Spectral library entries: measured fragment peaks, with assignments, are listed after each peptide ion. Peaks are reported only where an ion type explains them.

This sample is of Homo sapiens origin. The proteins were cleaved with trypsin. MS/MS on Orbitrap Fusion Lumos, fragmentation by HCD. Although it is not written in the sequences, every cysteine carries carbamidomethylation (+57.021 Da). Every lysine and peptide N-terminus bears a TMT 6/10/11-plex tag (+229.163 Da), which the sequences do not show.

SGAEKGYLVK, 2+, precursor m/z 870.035
230.170/999 tag ion
317.201/96 b1
376.276/621 y1
417.268/108 a3
475.344/261 y2
574.306/262 b4
576.328/159 b7(2+)
583.388/119 y6(2+)
588.435/130 y3
632.870/243 b8(2+)
682.405/242 b9(2+)
711.944/189 y9(2+)
808.514/316 y5
861.031/335 p-18(2+)
931.567/138 b5
988.579/153 b6
1123.652/142 a7
1151.646/362 b7
1165.769/168 y6
1236.740/89 a8
1264.738/478 b8
1294.814/128 y7
1363.801/357 b9
ID confidence: very strong